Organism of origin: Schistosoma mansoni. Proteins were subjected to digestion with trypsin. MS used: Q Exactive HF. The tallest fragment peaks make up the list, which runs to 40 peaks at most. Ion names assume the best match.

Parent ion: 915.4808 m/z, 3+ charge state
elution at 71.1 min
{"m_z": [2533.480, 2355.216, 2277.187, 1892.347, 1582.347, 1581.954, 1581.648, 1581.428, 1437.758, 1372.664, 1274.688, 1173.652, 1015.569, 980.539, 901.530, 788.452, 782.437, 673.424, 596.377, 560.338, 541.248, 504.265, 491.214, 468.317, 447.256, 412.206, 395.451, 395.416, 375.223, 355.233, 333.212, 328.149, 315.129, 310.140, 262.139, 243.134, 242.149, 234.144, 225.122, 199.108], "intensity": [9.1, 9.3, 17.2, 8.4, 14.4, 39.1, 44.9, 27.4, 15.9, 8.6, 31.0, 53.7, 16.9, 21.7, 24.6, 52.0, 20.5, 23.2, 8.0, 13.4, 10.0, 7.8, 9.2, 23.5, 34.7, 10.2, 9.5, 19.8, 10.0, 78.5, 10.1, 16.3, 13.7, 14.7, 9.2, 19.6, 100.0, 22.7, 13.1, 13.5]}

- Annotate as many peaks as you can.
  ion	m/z
int. PT	199.108
b2-NH3	225.122
y2	234.144
b2	242.149
int. EPT-H2O	310.140
int. QGE	315.129
int. EPT	328.149
y3	333.212
b3	355.233
y4	447.256
b4	468.317
int. PTEY	491.214
y5	560.338
b5	596.377
y6	673.424
b7	782.437
y7	788.452
y8	901.530
b9	980.539
y9	1015.569
y11	1173.652
y12	1274.688
y13	1437.758

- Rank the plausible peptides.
  LQLIQGEPTPTEYTGTNIDLLNVSK [0.99]

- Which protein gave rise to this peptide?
  Nesprin-1 (A0A5K4FED1), residues 980 to 1004 (shared; other genes: 2).

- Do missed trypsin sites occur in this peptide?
  None.

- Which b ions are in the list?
  b2, b3, b4, b5, b7 and b9.